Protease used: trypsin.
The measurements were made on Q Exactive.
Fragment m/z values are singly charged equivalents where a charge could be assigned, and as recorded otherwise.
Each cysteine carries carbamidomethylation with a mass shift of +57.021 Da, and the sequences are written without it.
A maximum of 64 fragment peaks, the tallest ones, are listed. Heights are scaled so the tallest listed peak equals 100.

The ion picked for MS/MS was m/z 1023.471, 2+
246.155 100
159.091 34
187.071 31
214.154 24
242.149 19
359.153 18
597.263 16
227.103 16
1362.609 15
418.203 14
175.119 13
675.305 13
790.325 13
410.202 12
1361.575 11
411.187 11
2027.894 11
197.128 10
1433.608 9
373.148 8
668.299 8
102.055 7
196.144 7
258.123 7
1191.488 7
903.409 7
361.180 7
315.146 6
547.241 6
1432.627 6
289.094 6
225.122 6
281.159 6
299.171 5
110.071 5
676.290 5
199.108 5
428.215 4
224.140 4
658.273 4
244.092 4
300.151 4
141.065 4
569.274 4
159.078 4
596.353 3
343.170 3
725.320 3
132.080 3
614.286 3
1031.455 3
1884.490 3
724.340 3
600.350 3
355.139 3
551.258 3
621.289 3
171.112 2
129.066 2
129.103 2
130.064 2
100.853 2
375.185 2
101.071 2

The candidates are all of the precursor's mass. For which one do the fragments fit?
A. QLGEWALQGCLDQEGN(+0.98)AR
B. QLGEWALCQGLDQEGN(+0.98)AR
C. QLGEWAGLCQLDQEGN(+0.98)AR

Answer C: QLGEWAGLCQLDQEGN(+0.98)AR. Matched b and y ions by option: 13 for A, 13 for B and 15 for C.

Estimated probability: 0.99
Ions assigned: a1 at 101.07, immonium E at 102.06, internal AG at 129.07, immonium W at 159.09, internal LG at 171.11, y1 at 175.12, internal GE at 187.07, a2 at 214.15, b2-H2O at 224.14, b2-NH3 at 225.12, b2 at 242.15, internal DQ at 244.09, y2 at 246.16, internal WA at 258.12, b3-H2O at 281.16, internal CQ at 289.09, b3 at 299.17, internal LGE at 300.15, y3-H2O at 343.17, internal GEW-H2O at 355.14, y3 at 361.18, internal GEW at 373.15, b4-H2O at 410.20, b4-NH3 at 411.19, y4 at 418.20, b4 at 428.22, y5 at 547.24, b5-NH3 at 597.26, b5 at 614.29, y6-NH3 at 658.27, b6-NH3 at 668.30, y6 at 675.31, b7-H2O at 724.34, b7-NH3 at 725.32, y7 at 790.33, y8 at 903.41, y9 at 1031.46, y10 at 1191.49, y12 at 1361.58, y13 at 1432.63